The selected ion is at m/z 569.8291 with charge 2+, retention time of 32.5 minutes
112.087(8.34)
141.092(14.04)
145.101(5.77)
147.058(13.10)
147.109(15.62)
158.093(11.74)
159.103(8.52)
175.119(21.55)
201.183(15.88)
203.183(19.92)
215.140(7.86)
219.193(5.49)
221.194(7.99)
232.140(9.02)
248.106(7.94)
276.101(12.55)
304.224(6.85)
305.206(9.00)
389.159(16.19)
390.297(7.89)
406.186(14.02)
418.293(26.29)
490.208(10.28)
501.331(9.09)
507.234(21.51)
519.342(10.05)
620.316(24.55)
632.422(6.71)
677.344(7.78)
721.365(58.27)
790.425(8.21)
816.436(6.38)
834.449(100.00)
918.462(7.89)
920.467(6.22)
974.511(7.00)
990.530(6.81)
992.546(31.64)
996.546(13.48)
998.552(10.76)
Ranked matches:
- (itraq8)-ITLTC(pam)GR | very likely, 90%
Modified residues: an iTRAQ 8-plex tag on the N-terminus and propionamide on C5; Molecular formula: C41[13C]7H87N14[15N]O14S; Calculated mass: 1137.6483 Da; Precursor error: -4.1 ppm; Explained intensity: 46%; Backbone bonds with an ion: 6 of 6; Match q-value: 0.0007; Protein: Coatomer subunit delta (ARCN1, A0A452G5I4); Order not shown by the fragments: none
Fragment assignments: 721.365 = y6; 418.293 = b1; 620.316 = y5; 175.119 = y1; 507.234 = y4; 389.159 = y3-NH3; 406.186 = y3; 276.101 = TC(pam) internal; 158.093 = y1-NH3; 490.208 = y4-NH3; 519.342 = b2; 501.331 = b2-H2O; 232.140 = y2; 112.087 = imm. R-NH3; 248.106 = TC(pam)-CO internal; 390.297 = a1; 215.140 = TL internal; 632.422 = b3

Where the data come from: In terms of species, the sample is from Capra hircus. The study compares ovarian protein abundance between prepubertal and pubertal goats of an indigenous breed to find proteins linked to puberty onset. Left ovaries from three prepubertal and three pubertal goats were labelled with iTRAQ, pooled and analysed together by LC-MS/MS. Digest: trypsin. Instrument | Q Exactive HF.